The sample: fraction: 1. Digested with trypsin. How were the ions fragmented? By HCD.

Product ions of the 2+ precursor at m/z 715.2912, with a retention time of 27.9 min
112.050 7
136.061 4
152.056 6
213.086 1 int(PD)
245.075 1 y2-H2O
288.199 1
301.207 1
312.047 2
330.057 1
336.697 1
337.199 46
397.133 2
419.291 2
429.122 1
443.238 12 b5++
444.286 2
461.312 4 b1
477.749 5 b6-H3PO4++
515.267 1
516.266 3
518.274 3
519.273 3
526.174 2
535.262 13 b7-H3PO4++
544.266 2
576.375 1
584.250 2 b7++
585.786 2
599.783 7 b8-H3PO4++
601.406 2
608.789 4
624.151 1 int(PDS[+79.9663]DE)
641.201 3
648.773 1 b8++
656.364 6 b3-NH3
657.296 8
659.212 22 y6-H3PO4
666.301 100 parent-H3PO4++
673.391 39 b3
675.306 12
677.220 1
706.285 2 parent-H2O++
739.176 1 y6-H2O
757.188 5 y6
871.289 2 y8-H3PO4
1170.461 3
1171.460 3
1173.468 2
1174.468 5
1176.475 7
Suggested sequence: [+304.2071]-RPDPDS[+79.9663]DED [confident, 99%]
PTMs: a TMTpro tag on the N-terminus and phosphorylation on S6
Error: -3.7 ppm
Intensity explained: 61%
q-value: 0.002
Observed mass: 1428.568 Da
Peptide ends: one end was not made by the enzyme